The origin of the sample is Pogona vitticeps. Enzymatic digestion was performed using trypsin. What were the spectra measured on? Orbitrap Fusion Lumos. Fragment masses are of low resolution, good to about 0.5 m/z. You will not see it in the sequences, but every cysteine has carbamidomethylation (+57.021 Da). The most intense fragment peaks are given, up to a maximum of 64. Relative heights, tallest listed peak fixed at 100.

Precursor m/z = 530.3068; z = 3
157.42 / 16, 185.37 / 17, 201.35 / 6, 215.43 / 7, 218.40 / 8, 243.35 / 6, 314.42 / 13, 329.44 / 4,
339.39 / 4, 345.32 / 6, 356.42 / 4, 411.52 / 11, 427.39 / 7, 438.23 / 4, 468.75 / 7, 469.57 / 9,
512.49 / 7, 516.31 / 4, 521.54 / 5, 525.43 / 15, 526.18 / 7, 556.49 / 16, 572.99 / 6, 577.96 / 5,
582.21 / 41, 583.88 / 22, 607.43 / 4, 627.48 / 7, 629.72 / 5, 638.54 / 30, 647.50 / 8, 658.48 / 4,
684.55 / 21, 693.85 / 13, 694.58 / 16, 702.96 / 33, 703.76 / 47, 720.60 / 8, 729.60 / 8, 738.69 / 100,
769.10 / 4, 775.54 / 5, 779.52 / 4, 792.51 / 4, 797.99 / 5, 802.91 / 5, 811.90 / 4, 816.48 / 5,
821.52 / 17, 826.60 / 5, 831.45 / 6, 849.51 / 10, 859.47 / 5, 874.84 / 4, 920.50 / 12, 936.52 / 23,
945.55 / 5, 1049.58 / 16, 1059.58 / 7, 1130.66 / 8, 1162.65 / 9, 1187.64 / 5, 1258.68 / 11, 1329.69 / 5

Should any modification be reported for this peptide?
Nope.

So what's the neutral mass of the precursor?
1587.899 Da, where the mass equals 3 times (m/z − 1.00728).

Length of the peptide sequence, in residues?
It has 15 residues.

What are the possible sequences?
* IAEILLDHGAPIQAK [99%]

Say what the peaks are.
m/z 185.37: b2
m/z 218.40: y2
m/z 314.42: b3 or y6^2
m/z 411.52: y8^2
m/z 427.39: b4
m/z 468.75: y9^2
m/z 525.43: y10^2
m/z 556.49: y5
m/z 582.21: y11^2
m/z 627.48: y6
m/z 638.54: y12^2
m/z 684.55: y7
m/z 702.96: y13^2
m/z 729.60: y14-H2O^2
m/z 738.69: y14^2
m/z 821.52: y8
m/z 936.52: y9
m/z 1049.58: y10
m/z 1130.66: b11
m/z 1162.65: y11

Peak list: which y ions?
y2, y5, y6, y7, y8, y9, y10, y11, y12, y13 and y14.

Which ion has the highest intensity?
You are looking at y14^2 at m/z 738.69, which corresponds to the last 14 residues (AEILLDHGAPIQAK), charge 2+.